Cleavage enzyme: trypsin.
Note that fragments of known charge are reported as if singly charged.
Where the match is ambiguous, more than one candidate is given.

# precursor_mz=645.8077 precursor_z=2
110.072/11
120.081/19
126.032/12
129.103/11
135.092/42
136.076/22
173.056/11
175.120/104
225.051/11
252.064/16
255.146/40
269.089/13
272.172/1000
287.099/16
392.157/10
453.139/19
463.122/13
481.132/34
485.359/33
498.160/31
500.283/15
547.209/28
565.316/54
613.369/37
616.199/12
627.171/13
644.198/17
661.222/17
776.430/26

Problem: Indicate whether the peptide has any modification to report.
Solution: No modifications to list.

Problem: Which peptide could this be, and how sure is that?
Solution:
- DGNNNYILDPR (confident)

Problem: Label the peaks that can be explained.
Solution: [(136.076, "immonium Y"), (173.056, "b(2)"), (175.120, "y(1)"), (255.146, "y(2)-NH3"), (269.089, "b(3)-H2O"), (272.172, "y(2)"), (287.099, "b(3)"), (392.157, "internal NNY"), (498.160, "b(5)-NH3"), (500.283, "y(4)"), (613.369, "y(5)"), (661.222, "b(6)-NH3"), (776.430, "y(6)")]

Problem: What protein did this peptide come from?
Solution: Uncharacterized protein (A0A913XF41), residues 268 to 278.